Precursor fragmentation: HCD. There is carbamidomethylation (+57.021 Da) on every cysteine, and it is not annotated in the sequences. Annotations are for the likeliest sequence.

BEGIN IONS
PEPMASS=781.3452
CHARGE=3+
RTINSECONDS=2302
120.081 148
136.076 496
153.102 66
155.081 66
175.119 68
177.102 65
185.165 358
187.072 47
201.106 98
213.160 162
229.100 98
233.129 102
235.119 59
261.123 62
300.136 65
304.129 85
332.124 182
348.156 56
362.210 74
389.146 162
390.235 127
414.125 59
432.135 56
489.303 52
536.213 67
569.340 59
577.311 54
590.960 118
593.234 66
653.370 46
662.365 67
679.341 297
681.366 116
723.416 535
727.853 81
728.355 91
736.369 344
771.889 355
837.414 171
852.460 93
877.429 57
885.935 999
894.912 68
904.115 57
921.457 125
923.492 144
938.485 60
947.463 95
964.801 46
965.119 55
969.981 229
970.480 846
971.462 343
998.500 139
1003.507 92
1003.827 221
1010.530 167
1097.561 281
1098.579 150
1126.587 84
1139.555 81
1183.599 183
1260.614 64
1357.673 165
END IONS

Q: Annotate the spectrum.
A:
390.235	y4
489.303	y5 +V
723.416	y7 +PH
362.210	y7^2
852.460	y8 +E
923.492	y9 +A
1010.530	y10 +S
1097.561	y11 +S
1260.614	y12 +Y
1357.673	y13 +P
679.341	y13^2
894.912	y18^2
187.072	b2 +EG
727.853	y14-H2O^2
332.124	b3-H2O
389.146	b4-H2O
536.213	b5-H2O
593.234	b6-H2O
348.156	int. PYS
577.311	int. PHVSGV
120.081	imm(F)
136.076	imm(Y)
728.355	y14-H2O^2 isotope

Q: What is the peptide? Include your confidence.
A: EGYGFGSGDDPYSSAEPHVSGVK
ID confidence: 99%
Other candidates: n/a

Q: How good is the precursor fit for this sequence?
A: Against the calculated m/z of 781.3451, the error is +0.1 ppm.